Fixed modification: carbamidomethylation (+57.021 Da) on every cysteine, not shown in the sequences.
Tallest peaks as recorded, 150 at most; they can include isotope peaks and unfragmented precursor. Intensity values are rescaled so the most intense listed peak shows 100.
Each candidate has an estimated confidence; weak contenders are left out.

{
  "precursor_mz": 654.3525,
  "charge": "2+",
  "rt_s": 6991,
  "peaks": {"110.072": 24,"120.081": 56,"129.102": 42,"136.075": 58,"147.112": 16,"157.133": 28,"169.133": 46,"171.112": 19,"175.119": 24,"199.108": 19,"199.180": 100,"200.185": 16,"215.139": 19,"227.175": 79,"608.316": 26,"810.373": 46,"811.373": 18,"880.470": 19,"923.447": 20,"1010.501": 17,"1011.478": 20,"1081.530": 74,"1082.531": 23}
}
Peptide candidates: {"LLASLSDGTQFR": 0.99}
PTMs: none
Error: +1.8 ppm
Share of listed intensity explained: 62%
Cleavages seen: 6 of 11
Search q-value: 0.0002
Protein: Homoserine dehydrogenase (THAPSDRAFT_40655, B8C240)
Location: 123-134
Measured neutral mass: 1306.690 Da
Residues whose order the peaks leave open: S6-D7, G8-F11
Fragment annotation: immonium F (120.081); y1 (175.119); a2 (199.180); a2 isotope (200.185); b2 (227.175); y5 (608.316); y7 (810.373); y7 isotope (811.373); y8 (923.447); y9 (1010.501); y10 (1081.530); y10 isotope (1082.531)

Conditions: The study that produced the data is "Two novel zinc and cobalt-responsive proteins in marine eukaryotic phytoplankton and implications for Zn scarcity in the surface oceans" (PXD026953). Recorded for this sample: organism: Thalassiosira pseudonana; strain: CCMP1335; material: whole cells; treatment: zinc added (no cobalt); time: log phase; medium: EDTA-buffered trace metal seawater medium. The proteins were cleaved with trypsin. Recorded on Q Exactive.